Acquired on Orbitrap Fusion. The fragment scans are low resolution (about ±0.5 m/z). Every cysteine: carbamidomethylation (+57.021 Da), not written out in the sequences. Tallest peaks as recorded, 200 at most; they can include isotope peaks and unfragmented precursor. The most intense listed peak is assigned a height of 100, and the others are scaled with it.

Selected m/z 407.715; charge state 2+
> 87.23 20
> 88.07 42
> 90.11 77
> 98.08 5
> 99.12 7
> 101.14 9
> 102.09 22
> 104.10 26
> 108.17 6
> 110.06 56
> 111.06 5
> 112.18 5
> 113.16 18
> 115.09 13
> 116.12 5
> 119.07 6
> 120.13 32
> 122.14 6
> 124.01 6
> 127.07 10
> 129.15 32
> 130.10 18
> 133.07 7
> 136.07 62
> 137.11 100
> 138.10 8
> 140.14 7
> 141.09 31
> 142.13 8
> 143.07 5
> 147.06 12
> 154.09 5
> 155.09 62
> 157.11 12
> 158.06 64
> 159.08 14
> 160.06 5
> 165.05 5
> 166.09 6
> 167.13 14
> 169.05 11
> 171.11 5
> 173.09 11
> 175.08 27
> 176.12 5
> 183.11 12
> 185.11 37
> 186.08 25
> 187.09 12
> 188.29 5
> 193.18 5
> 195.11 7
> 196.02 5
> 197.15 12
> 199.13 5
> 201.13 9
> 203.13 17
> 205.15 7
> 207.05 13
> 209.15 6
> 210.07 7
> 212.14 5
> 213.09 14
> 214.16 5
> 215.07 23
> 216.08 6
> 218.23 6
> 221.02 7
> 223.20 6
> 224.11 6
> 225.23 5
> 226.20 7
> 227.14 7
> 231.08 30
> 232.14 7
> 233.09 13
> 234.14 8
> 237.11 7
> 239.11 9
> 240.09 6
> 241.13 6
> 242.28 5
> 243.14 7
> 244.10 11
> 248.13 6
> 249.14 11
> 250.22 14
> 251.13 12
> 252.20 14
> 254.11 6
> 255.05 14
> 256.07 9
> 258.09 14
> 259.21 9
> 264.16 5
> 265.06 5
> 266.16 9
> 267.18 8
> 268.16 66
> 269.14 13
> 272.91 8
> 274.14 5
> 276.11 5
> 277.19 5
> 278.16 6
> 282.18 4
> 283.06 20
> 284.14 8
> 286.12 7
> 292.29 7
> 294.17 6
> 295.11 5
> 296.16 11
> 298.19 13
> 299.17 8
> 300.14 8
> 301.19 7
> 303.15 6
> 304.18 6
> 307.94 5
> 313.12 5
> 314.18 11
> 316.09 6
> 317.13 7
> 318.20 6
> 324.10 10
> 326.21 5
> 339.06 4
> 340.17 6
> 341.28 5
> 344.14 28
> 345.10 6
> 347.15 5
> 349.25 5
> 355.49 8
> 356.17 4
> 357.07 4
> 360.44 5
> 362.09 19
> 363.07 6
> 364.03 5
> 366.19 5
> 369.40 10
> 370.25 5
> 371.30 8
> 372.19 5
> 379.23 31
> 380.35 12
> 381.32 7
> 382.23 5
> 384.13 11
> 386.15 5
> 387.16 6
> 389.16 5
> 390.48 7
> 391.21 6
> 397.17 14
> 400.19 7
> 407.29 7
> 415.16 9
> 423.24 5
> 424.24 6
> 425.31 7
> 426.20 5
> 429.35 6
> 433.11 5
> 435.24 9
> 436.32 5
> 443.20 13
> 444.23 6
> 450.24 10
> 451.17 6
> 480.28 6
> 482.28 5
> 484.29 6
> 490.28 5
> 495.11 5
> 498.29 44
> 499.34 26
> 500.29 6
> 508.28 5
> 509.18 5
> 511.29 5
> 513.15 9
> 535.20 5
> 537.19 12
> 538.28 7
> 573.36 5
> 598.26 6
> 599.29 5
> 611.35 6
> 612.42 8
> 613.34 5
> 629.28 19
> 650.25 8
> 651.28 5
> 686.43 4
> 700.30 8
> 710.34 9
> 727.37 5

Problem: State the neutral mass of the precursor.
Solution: Computed: 813.415 Da. Method: (m/z − 1.00728) × 2.

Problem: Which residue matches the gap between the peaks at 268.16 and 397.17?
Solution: A difference of 129.01 is observed; it matches glutamate (E), residue mass 129.04.

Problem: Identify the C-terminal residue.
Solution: It is lysine (K).

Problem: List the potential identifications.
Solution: NAMTELK[+8.0142]
Match probability: 99%

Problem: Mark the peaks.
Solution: 104.10 = immonium M, 137.11 = y1-18, 155.09 = y1, 158.06 = a2, 169.05 = b2-17, 268.16 = y2, 317.13 = b3, 397.17 = y3, 498.29 = y4, 629.28 = y5, 700.30 = y6

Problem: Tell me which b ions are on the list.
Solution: b3.